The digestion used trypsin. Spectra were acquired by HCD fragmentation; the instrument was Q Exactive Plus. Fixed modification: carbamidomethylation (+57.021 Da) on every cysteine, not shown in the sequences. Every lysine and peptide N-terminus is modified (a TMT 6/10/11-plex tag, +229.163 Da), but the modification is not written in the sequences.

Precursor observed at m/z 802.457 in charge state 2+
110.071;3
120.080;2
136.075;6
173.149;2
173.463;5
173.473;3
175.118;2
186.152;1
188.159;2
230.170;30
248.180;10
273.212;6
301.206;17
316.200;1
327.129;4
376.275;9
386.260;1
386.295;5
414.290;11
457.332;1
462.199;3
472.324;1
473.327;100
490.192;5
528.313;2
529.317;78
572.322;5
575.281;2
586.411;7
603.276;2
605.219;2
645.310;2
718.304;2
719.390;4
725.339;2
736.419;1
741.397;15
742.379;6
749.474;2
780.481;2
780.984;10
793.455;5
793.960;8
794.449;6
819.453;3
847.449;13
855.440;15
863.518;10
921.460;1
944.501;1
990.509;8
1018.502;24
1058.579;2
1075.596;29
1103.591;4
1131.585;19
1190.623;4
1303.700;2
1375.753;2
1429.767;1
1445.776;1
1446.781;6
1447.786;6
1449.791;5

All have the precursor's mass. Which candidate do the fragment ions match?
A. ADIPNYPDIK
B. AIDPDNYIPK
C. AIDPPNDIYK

It is B, AIDPDNYIPK. Series b and y, matched ions: 5 for A, 15 for B and 7 for C.

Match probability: 99%
Peak labels: Imm-Y (136.075), cleaved tag (230.170), a1 (273.212), b1 (301.206), PDN internal (327.129), y1 (376.275), a2 (386.295), b2 (414.290), y2 (473.327), PDNY internal (490.192), b3 (529.317), y3 (586.411), PDNYI internal (603.276), b5 (741.397), y4 (749.474), p-18^2 (793.455), p-18^2 13C (793.960), b6 (855.440), y5 (863.518), a7 (990.509), b7 (1018.502), y7-17 (1058.579), y7 (1075.596), a8 (1103.591), b8 (1131.585), y8 (1190.623), y9 (1303.700)